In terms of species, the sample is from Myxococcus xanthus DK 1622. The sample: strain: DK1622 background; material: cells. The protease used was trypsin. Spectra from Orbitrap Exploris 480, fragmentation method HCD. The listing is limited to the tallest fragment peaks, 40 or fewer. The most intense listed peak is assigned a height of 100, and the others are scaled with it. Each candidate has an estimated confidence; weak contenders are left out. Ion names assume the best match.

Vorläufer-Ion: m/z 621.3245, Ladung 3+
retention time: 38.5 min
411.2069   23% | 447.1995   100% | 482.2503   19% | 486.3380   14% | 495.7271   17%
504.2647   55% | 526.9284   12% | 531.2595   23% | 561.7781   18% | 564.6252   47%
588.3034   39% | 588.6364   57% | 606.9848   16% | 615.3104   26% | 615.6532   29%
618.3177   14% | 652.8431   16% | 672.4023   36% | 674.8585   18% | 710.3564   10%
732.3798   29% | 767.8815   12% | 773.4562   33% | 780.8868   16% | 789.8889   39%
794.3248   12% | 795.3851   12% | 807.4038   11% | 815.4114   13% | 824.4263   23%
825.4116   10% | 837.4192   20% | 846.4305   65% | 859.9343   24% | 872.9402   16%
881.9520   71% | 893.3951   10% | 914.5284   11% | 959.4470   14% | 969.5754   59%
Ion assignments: 486.3380 y4, 672.4023 y6, 773.4562 y7, 969.5754 y9, 561.7781 y10++, 618.3177 y11++, 674.8585 y12++, 732.3798 y13++, 789.8889 y14++, 526.9284 y14+++, 846.4305 y15++, 564.6252 y15+++, 881.9520 y16++, 588.3034 y16+++, 893.3951 b8, 780.8868 y14-H2O++, 837.4192 y15-H2O++, 872.9402 y16-H2O++, 615.3104 parent-H2O+++, 615.6532 parent-NH3+++, 588.6364 y16+++ isotope
Sequences that fit:
#1 VALDDILDPVTGEVLVR with a calcium ion in place of two protons (+37.947 Da) (unlocalised) - good, 90%
From protein: DNA-directed RNA polymerase subunit beta' (rpoC, Q1D7U2); Taxon: Myxococcus xanthus; Neutral mass: 1860.952 Da